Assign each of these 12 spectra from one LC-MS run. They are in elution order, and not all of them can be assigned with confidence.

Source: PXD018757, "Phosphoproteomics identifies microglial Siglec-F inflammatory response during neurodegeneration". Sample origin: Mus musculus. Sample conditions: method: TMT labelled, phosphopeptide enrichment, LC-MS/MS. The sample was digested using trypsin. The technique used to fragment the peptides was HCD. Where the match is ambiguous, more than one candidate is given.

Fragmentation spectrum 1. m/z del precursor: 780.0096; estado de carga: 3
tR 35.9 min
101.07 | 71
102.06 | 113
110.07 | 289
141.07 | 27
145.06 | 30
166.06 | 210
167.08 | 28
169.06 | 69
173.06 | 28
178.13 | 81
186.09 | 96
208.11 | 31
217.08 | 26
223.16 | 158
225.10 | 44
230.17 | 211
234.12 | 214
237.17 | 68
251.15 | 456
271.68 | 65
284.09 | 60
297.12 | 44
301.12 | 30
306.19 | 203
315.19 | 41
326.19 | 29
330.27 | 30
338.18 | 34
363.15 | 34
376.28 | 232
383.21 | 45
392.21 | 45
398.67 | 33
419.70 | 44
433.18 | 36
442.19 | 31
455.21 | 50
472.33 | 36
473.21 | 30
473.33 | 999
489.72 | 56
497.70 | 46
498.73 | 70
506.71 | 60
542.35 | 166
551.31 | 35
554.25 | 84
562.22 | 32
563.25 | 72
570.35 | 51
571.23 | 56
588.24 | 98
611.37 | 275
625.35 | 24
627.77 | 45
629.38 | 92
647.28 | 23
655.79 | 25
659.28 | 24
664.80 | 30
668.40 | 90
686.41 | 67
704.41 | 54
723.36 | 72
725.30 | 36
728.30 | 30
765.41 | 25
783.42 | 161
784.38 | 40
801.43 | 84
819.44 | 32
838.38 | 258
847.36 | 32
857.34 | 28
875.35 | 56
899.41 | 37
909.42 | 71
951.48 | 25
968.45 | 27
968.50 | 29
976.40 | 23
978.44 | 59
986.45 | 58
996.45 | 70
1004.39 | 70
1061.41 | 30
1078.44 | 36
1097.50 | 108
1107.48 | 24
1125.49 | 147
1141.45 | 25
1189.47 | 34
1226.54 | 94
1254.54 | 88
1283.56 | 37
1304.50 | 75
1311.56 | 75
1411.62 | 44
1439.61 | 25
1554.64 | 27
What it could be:
1) [TMT6plex]-EQS[Phospho]AAMSQEAASPATVQS[Phospho]R - less likely, 15%
2) [TMT6plex]-EQS[Phospho]AAMSQEAASPAT[Phospho]VQSR - less likely, 15%
3) [TMT6plex]-EQSAAMSQEAAS[Phospho]PATVQS[Phospho]R - less likely, 15%
4) [TMT6plex]-EQSAAMSQEAAS[Phospho]PAT[Phospho]VQSR - less likely, 15%
Annotation (top candidate): imm Q at 101.07, imm E at 102.06, whole tag at 230.17, y_7(2+) at 419.70, y_9-18(2+) at 489.72, y_9(2+) at 498.73, y_7 at 838.38, y_9-18 at 978.44, y_9 at 996.45, y_13 at 1411.62

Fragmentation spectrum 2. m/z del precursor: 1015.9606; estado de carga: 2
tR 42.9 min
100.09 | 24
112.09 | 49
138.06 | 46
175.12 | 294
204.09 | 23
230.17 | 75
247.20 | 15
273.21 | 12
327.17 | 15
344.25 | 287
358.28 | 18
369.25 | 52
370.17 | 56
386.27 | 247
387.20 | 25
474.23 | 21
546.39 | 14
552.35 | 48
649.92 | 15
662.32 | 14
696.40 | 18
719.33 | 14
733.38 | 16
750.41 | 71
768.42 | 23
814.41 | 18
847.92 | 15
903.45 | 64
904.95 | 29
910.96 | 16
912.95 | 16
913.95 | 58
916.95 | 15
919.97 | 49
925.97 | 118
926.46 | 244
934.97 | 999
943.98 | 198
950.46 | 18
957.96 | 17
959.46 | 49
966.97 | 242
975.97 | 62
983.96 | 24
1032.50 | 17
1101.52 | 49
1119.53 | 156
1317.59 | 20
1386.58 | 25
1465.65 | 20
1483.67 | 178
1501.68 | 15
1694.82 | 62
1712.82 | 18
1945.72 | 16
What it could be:
1) [TMT6plex]-RPS[Phospho]M[Oxidation]DSEALGSTSPDR - almost certain, 99%
Formula: C75[13C]4H133N23[15N]O34PS; Calculated mass: 2029.8979 Da; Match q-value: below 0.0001; Order not fixed by the main ion series: P2-D5, A8-L9, S11-T12, P14-D15
Annotation: imm R-17 at 112.09, y_1 at 175.12, whole tag at 230.17, a_1 at 358.28, y_3-17 at 370.17, b_1 at 386.27, y_3 at 387.20, y_4 at 474.23, b_3-98 at 552.35, y_6 at 662.32, y_7 at 719.33, b_5-98 at 814.41, y_9 at 903.45, p-98(2+) at 966.97, p-64(2+) at 983.96, y_10 at 1032.50, b_8-98 at 1101.52, y_11 at 1119.53, y_13-64 at 1317.59

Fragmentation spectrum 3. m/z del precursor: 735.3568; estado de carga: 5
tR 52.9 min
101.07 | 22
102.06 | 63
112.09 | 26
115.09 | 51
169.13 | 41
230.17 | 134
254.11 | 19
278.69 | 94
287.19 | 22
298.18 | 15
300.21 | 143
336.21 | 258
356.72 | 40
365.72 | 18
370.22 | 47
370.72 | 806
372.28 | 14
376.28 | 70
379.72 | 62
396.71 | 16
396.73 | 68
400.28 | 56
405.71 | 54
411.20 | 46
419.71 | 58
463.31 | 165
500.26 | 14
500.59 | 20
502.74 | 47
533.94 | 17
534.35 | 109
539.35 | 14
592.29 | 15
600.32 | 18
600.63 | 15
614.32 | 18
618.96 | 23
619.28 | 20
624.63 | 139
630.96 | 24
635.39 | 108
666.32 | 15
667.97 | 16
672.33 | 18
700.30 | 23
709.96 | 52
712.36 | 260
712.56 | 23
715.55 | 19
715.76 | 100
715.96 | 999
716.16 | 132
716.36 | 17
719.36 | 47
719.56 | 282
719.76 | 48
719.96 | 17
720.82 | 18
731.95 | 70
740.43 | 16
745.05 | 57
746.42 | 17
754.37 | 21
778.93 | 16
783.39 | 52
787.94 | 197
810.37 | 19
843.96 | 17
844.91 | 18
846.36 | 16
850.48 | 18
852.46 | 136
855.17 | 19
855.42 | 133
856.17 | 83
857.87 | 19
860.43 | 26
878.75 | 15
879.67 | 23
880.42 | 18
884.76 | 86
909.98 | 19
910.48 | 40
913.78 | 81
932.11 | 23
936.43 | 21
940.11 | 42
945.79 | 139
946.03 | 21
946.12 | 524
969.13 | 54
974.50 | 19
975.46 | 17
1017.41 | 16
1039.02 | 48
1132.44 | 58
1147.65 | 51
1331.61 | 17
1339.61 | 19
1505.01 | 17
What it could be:
1) [TMT6plex]-GLRDS[Phospho]PSSSEDREEDEPSSRPVTSQTASK[TMT6plex] - highly likely, 95%
Formula: C140[13C]8H245N42[15N]2O62P; Calculated mass: 3671.7318 Da; Order not fixed by the main ion series: P6-S8, S9-E10, P17-R20, P21-T23, S24-Q25
Annotation: imm Q at 101.07, imm E at 102.06, imm R-17 at 112.09, whole tag at 230.17, b_3(2+) at 278.69, b_1 at 287.19, PVT internal at 298.18, b_4(2+) at 336.21, b_5-98(2+) at 370.72, a_2 at 372.28, y_1 at 376.28, b_2 at 400.28, b_5(2+) at 419.71, y_2 at 463.31, b_7-18(2+) at 502.74, y_3 at 534.35, b_3-17 at 539.35, b_10-98(2+) at 614.32, y_4 at 635.39, b_16(3+) at 700.30, p-98(5+) at 715.76, b_11(2+) at 720.82, p-17(5+) at 731.95, b_5-98 at 740.43, y_18(3+) at 745.05, y_5-17 at 746.42, y_13-18(2+) at 778.93, y_19(3+) at 783.39, y_13(2+) at 787.94, y_6 at 850.48, y_14(2+) at 852.46, y_21(3+) at 855.42, y_15(2+) at 909.98, y_15(2+) M+1 at 910.48, b_15-98(2+) at 936.43, y_24(3+) at 945.79, y_16(2+) at 974.50, y_17(2+) at 1039.02, y_9 at 1147.65

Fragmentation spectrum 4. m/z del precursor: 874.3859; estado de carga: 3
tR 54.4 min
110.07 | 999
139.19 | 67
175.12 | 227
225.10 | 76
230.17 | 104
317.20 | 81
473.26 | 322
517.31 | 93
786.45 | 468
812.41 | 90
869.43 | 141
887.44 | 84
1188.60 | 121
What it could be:
1) [TMT6plex]-SSS[Phospho]PGAGGGHSTSTSTS[Phospho]PATTLQR - less likely, 35%
2) [TMT6plex]-SS[Phospho]SPGAGGGHSTSTSTS[Phospho]PATTLQR - less likely, 10%
3) [TMT6plex]-SSS[Phospho]PGAGGGHS[Phospho]TSTSTSPATTLQR - less likely, 5%
4) [TMT6plex]-SSS[Phospho]PGAGGGHSTSTS[Phospho]TSPATTLQR - less likely, 5%
Annotation (top candidate): imm H at 110.07, y_1 at 175.12, HS internal at 225.10, whole tag at 230.17, b_1 at 317.20, b_3-98 at 473.26, y_4 at 517.31, y_7 at 786.45, b_8-98 at 812.41, b_9-98 at 869.43

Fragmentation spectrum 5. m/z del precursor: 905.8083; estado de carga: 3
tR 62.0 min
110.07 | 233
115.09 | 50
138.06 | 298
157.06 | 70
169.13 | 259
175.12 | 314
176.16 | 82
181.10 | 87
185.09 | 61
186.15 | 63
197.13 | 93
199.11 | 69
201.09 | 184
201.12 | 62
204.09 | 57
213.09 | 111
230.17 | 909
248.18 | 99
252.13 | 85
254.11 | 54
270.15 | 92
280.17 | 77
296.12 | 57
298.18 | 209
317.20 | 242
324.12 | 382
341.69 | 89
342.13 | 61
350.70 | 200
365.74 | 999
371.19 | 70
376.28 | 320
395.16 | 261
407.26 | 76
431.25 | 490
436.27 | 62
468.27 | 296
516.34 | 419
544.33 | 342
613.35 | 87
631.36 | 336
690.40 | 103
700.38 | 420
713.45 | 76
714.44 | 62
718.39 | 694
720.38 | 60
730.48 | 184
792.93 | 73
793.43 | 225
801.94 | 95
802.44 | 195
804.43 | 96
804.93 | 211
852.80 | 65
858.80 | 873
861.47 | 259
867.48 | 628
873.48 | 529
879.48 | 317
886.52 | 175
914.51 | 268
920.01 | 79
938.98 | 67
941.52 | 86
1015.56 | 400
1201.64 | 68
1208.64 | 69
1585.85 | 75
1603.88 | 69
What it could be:
1) [TMT6plex]-SNISSPVTPTAASSSSTT[Phospho]PTRK[TMT6plex] - about even, 60%
2) [TMT6plex]-SNISSPVTPTAASSSS[Phospho]TTPTRK[TMT6plex] - less likely, 5%
3) [TMT6plex]-SNISSPVTPTAASS[Phospho]SSTTPTRK[TMT6plex] - less likely, 5%
4) [TMT6plex]-SNISSPVTPTAASSS[Phospho]STTPTRK[TMT6plex] - less likely, 5%
Annotation (top candidate): whole tag at 230.17, PTA-18 internal at 252.13, PTA internal at 270.15, PVT-18 internal at 280.17, PVT internal at 298.18, b_1 at 317.20, y_4(2+) at 365.74, SSPV internal at 371.19, y_1 at 376.28, y_5-98(2+) at 407.26, b_2 at 431.25, a_3 at 516.34, b_3 at 544.33, b_4-18 at 613.35, b_4 at 631.36, a_5 at 690.40, b_5-18 at 700.38, y_4-17 at 713.45, b_5 at 718.39, y_4 at 730.48, y_14-98(2+) at 801.94, a_7 at 886.52, b_7 at 914.51, b_8 at 1015.56

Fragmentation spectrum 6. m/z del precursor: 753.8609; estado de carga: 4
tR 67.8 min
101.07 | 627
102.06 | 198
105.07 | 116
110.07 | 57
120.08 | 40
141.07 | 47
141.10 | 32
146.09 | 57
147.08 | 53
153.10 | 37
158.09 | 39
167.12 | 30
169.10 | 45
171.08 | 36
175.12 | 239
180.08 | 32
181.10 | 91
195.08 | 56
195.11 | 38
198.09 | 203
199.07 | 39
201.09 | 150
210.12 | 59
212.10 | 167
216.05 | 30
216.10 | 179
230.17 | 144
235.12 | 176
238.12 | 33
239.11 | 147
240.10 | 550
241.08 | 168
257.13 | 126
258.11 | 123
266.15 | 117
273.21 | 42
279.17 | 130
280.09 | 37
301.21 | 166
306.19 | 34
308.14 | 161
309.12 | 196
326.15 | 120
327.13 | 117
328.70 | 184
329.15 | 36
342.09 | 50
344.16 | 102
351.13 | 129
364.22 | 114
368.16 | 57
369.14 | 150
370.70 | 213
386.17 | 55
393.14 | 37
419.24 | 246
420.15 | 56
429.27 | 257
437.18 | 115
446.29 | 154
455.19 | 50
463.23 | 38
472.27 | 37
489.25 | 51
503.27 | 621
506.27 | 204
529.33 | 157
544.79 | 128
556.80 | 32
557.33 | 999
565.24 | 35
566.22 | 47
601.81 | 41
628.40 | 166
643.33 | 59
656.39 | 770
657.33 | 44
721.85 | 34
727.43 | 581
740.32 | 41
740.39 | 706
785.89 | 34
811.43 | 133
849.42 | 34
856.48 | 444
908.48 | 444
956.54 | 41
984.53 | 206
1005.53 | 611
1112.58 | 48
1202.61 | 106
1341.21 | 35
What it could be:
1) [TMT6plex]-AQQVAEQQSQQEQGGT[Phospho]PPAPHSPFR - almost certain, 99%
Formula: C122[13C]4H196N38[15N]O45P; Calculated mass: 3011.4090 Da; Order not fixed by the main ion series: S9-T16, P23-F24
Annotation: imm Q at 101.07, imm E at 102.06, imm H at 110.07, imm F at 120.08, PA-28 internal at 141.10, y_1-17 at 158.09, PP-28 internal at 167.12, PA internal at 169.10, y_1 at 175.12, PP internal at 195.11, QS-18 internal at 198.09, AE internal at 201.09, y_3(2+) at 210.12, QS internal at 216.10, whole tag at 230.17, PH internal at 235.12, EQ-18 internal at 240.10, QQ internal at 257.13, EQ internal at 258.11, PPA internal at 266.15, a_1 at 273.21, b_1 at 301.21, QQS-18 internal at 326.15, AEQ internal at 329.15, QQS internal at 344.16, EQQ-18 internal at 368.16, y_6(2+) at 370.70, EQQ internal at 386.17, y_3 at 419.24, b_2 at 429.27, y_4-17 at 489.25, y_9(2+) at 503.27, y_4 at 506.27, a_3 at 529.33, y_10-98(2+) at 544.79, b_3 at 557.33, y_12-98(2+) at 601.81, a_4 at 628.40, y_5 at 643.33, b_4 at 656.39, b_5 at 727.43, y_6 at 740.39, y_7 at 811.43, b_6 at 856.48, y_8 at 908.48, a_7 at 956.54, b_7 at 984.53, y_9 at 1005.53, b_8 at 1112.58, y_12-98 at 1202.61

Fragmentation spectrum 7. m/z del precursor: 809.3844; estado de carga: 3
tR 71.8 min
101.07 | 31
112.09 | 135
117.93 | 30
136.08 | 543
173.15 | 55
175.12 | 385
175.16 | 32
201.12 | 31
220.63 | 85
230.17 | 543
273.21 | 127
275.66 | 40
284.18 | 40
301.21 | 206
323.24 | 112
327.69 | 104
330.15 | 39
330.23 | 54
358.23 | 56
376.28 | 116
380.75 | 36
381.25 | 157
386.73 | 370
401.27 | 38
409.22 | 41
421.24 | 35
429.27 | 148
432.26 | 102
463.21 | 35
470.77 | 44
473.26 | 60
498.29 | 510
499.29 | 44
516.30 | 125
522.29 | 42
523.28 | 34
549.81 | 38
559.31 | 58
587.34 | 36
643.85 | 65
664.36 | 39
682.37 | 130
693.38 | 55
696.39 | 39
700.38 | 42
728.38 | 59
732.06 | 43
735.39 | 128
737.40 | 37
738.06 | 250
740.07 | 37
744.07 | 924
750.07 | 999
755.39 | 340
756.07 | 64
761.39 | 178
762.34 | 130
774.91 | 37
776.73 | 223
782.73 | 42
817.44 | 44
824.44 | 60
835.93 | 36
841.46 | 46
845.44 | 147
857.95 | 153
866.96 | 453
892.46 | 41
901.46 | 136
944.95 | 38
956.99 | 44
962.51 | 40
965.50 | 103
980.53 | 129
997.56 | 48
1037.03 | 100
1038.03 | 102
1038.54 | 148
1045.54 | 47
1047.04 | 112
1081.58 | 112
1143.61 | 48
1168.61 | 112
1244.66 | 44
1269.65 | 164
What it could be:
1) [TMT6plex]-AQS[Phospho]PSYVTSTGVS[Phospho]PSRGSLR - highly likely, 90%
2) [TMT6plex]-AQSPS[Phospho]YVTSTGVS[Phospho]PSRGSLR - less likely, 5%
Formula: C93[13C]4H163N28[15N]O39P2; Calculated mass: 2425.1243 Da; Order not fixed by the main ion series: S3-S13, P14-R16, G17-L19
Annotation (top candidate): imm Q at 101.07, imm R-17 at 112.09, imm Y at 136.08, y_1 at 175.12, whole tag at 230.17, a_1 at 273.21, b_1 at 301.21, y_7(2+) at 386.73, a_2 at 401.27, y_8-98(2+) at 421.24, b_2 at 429.27, y_4 at 432.26, y_9-98(2+) at 470.77, b_3-98 at 498.29, y_10-98(2+) at 499.29, y_11-98(2+) at 549.81, y_13-98(2+) at 643.85, b_5-98 at 682.37, y_14-98(2+) at 693.38, b_5-18 at 762.34, y_15-98(2+) at 774.91, p-98(3+) at 776.73, y_8-98 at 841.46, b_6-98 at 845.44, y_17-98(2+) at 866.96, y_10-98 at 997.56

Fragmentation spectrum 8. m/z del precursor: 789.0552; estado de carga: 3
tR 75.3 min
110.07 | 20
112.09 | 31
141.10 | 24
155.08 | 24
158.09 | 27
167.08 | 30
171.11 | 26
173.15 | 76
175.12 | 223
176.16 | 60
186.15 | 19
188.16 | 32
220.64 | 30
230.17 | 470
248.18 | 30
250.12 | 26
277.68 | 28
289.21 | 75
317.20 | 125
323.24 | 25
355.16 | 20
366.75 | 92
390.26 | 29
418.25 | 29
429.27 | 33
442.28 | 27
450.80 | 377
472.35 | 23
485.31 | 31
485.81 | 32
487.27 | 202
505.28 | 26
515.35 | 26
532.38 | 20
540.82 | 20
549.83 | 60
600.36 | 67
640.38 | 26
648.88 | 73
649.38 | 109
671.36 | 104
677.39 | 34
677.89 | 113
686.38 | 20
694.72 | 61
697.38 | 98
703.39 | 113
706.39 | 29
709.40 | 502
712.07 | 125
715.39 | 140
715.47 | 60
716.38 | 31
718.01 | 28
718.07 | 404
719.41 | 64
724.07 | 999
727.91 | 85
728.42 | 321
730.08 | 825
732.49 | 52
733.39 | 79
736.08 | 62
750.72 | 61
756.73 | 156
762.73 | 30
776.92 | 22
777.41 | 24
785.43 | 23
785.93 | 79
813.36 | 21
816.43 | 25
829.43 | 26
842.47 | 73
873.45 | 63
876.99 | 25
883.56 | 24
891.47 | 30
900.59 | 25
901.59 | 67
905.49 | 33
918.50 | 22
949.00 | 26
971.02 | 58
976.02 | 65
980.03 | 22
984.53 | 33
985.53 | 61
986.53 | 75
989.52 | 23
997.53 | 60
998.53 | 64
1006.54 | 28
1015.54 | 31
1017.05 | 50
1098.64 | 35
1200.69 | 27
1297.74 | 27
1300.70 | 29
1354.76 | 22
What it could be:
1) [TMT6plex]-STS[Phospho]IDTGPTES[Phospho]PASLK[TMT6plex]R - highly likely, 95%
Formula: C88[13C]8H165N23[15N]2O39P2; Calculated mass: 2364.1381 Da; Order not fixed by the main ion series: S3-D5, T6-S11, P12-A13
Annotation: imm R-17 at 112.09, y_1-17 at 158.09, y_1 at 175.12, whole tag at 230.17, a_1 at 289.21, b_1 at 317.20, y_3(2+) at 323.24, y_4(2+) at 366.75, a_2 at 390.26, b_2 at 418.25, y_6-17(2+) at 442.28, y_6(2+) at 450.80, y_7-98(2+) at 485.31, y_7-98(2+) M+1 at 485.81, b_3-98 at 487.27, y_2-17 at 515.35, y_2 at 532.38, y_8-98(2+) at 549.83, b_4-98 at 600.36, y_10-98(2+) at 648.88, y_10-98(2+) M+1 at 649.38, y_11-98(2+) at 677.39, b_5-98 at 715.39, y_4-17 at 715.47, y_12-98(2+) at 727.91, y_4 at 732.49, y_13-98(2+) at 785.43, b_5 at 813.36, b_6-98 at 816.43, b_7-98 at 873.45, y_6-17 at 883.56, y_6 at 900.59, y_8-98 at 1098.64

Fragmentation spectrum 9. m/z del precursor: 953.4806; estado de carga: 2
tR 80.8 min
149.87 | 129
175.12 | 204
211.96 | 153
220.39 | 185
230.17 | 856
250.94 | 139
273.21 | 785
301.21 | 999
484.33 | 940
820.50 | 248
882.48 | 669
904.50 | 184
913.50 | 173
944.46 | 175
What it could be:
1) [TMT6plex]-APGGSESEPVTT[Phospho]PVLR - more likely than not, 75%
2) [TMT6plex]-APGGSESEPVT[Phospho]TPVLR - less likely, 10%
Annotation (top candidate): y_1 at 175.12, whole tag at 230.17, a_1 at 273.21, b_1 at 301.21, y_4 at 484.33, p-98(2+) at 904.50, b_8 at 944.46

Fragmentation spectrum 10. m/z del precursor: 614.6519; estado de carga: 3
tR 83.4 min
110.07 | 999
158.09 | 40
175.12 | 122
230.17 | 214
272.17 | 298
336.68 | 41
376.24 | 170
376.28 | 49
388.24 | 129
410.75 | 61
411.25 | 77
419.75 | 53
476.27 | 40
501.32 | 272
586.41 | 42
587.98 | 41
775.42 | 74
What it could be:
1) [TMT6plex]-ASLLHSMPLHSS[Phospho]PR - more likely than not, 75%
2) [TMT6plex]-ASLLHSMPLHS[Phospho]SPR - less likely, 15%
3) [TMT6plex]-ASLLHS[Phospho]MPLHSSPR - less likely, 5%
Annotation (top candidate): imm H at 110.07, y_1-17 at 158.09, y_1 at 175.12, whole tag at 230.17, y_2 at 272.17, b_5(2+) at 376.24, b_2 at 388.24, b_6-18(2+) at 410.75, b_6(2+) at 419.75, b_7-18(2+) at 476.27, b_3 at 501.32, y_7-98 at 775.42

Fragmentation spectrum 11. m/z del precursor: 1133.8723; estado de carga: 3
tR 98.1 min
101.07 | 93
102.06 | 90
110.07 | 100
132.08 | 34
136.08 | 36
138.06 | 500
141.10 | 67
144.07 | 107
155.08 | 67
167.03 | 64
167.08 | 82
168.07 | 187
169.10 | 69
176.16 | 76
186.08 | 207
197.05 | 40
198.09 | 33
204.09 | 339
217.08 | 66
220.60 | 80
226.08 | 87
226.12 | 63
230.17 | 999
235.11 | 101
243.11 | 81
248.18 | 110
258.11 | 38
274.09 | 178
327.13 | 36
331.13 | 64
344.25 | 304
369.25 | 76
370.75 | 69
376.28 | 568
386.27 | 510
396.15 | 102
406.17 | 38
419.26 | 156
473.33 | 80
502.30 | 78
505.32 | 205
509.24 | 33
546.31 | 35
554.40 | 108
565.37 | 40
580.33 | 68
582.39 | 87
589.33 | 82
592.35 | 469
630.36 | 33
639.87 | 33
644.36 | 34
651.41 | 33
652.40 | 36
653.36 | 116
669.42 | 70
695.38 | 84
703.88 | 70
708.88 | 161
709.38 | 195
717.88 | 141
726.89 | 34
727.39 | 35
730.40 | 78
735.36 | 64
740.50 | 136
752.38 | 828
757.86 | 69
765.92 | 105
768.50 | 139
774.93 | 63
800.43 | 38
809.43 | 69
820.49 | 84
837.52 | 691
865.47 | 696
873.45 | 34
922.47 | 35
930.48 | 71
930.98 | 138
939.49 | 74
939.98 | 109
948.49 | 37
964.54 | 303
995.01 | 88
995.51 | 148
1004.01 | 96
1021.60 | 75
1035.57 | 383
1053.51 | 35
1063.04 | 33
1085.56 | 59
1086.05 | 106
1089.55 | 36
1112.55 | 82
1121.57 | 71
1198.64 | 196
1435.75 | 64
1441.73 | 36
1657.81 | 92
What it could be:
1) [TMT6plex]-RPVSVS[Phospho]PSSSQEIS[Phospho]ENQYAVIC[Carbamidomethyl]SEK[TMT6plex] - highly likely, 85%
2) [TMT6plex]-RPVSVS[Phospho]PSS[Phospho]SQEISENQYAVIC[Carbamidomethyl]SEK[TMT6plex] - less likely, 5%
3) [TMT6plex]-RPVSVS[Phospho]PSSS[Phospho]QEISENQYAVIC[Carbamidomethyl]SEK[TMT6plex] - less likely, 5%
Formula: C132[13C]8H231N35[15N]2O54P2S; Calculated mass: 3398.5872 Da; Order not fixed by the main ion series: P2-V3, S6-Q17
Annotation (top candidate): imm Q at 101.07, imm E at 102.06, imm Y at 136.08, SE internal at 217.08, whole tag at 230.17, YA internal at 235.11, NQ internal at 243.11, QE internal at 258.11, y_1 at 376.28, b_1 at 386.27, NQY internal at 406.17, b_6-98(2+) at 419.26, y_2 at 505.32, a_3 at 554.40, b_3-17 at 565.37, b_3 at 582.39, y_3 at 592.35, b_4-18 at 651.41, b_4-17 at 652.40, b_4 at 669.42, b_12-98(2+) at 726.89, b_12-98(2+) M+1 at 727.39, y_4-17 at 735.36, a_5 at 740.50, y_4 at 752.38, b_5 at 768.50, b_6-98 at 837.52, y_5 at 865.47, y_6 at 964.54, b_8-98 at 1021.60, y_7 at 1035.57, y_8 at 1198.64

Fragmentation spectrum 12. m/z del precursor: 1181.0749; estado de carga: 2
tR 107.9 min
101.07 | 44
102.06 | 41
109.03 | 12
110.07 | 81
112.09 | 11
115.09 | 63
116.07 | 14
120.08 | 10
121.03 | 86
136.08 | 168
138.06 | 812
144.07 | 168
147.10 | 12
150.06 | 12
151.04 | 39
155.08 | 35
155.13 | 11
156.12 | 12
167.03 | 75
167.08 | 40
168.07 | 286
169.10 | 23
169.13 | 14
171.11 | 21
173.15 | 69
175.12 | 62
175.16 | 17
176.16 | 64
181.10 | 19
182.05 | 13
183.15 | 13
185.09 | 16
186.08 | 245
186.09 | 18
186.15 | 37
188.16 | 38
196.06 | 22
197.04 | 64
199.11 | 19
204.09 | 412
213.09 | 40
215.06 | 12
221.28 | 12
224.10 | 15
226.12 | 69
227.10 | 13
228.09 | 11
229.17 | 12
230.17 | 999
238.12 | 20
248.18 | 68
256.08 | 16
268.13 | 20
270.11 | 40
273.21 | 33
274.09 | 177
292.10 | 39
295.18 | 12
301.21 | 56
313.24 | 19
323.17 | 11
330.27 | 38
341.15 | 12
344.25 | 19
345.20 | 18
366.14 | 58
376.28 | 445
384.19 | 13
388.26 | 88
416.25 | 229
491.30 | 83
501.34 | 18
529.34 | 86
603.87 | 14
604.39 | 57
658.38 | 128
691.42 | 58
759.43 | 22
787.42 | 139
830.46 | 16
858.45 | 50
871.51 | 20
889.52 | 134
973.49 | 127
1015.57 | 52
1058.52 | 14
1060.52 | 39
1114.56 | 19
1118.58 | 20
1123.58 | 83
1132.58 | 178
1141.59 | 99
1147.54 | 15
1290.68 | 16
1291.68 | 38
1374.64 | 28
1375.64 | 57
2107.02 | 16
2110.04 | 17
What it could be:
1) [TMT6plex]-WLEEADSSTGS[Phospho]PTSIDK[TMT6plex] - highly likely, 95%
Formula: C93[13C]8H160N21[15N]2O39P; Calculated mass: 2360.1190 Da; Order not fixed by the main ion series: T9-S11, P12-T13
Annotation: imm E at 102.06, whole tag at 230.17, y_1 at 376.28, a_1 at 388.26, b_1 at 416.25, y_2 at 491.30, a_2 at 501.34, b_2 at 529.34, y_3 at 604.39, b_3 at 658.38, y_4 at 691.42, a_4 at 759.43, b_4 at 787.42, a_5 at 830.46, b_5 at 858.45, y_6-18 at 871.51, y_6 at 889.52, b_6 at 973.49, y_8-98 at 1015.57, b_7 at 1060.52, b_8 at 1147.54, y_11-98 at 1290.68, b_11-98 at 1374.64